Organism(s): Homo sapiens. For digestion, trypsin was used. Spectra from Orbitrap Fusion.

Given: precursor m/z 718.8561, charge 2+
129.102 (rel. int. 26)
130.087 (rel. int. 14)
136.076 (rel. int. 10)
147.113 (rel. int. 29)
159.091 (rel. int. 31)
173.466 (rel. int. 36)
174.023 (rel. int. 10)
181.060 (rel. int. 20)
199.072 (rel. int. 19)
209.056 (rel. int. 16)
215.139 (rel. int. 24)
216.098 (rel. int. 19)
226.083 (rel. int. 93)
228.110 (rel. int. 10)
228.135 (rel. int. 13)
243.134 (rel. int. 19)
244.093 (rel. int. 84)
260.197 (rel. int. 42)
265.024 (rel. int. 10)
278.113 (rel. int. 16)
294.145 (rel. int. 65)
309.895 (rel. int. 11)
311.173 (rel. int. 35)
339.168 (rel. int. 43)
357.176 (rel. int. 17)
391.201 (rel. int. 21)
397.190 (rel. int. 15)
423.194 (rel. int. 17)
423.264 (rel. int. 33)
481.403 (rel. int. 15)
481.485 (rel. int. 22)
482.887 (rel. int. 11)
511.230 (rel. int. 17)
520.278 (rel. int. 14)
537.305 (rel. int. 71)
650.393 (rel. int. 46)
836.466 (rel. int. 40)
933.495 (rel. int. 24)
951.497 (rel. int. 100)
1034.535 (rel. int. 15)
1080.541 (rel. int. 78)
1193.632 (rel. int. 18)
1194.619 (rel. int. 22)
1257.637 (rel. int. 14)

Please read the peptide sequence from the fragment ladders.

With a charge of 2+, the precursor at m/z 718.8561 amounts to 1435.698 Da as a neutral molecule.

y series read C-terminus first; origin at water plus a proton (19.018):
y1 147.113: +128.095 = K
y2 260.197: +113.084 = L/I
y3 423.264: +163.067 = Y
y4 537.305: +114.041 = N
y5 650.393: +113.088 = L/I
y6 836.466: +186.073 = W
y7 951.497: +115.031 = a gap consistent with D
y8 1080.541: +129.044 = E
y9 1193.632: +113.091 = L/I
MH+ exceeds the last y ion by 243.07, corresponding to a gap, perhaps D + Q, or E + N

b ions read from the N-terminal end; the starting point is a proton (1.007):
b2 244.093: +243.086 = a gap, perhaps D + Q, or E + N, or G + W
b3 357.176: +113.083 = L/I

These singly charged ions give only part of the sequence: [243.086]LE[115.031]WLNYLK. Any L could be I.

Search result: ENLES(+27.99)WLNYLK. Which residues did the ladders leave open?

Gap 243.086 -> EN (243.086)
Gap 115.031 -> S(+27.99) (115.027)
Calculated mass 1435.698 Da; observed 1435.698 Da.

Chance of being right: 0.90
Assignments:
- 129.102: y1-H2O
- 130.087: y1-NH3
- 136.076: Y immonium
- 147.113: y1
- 159.091: W immonium
- 215.139: internal LE-CO
- 216.098: a2
- 226.083: b2-H2O
- 228.135: internal NL
- 243.134: internal LE
- 244.093: b2
- 260.197: y2
- 278.113: internal NY
- 339.168: b3-H2O
- 357.176: b3
- 391.201: internal LNY
- 423.264: y3
- 520.278: y4-NH3
- 537.305: y4
- 650.393: y5
- 836.466: y6
- 933.495: y7-H2O
- 951.497: y7
- 1080.541: y8
- 1193.632: y9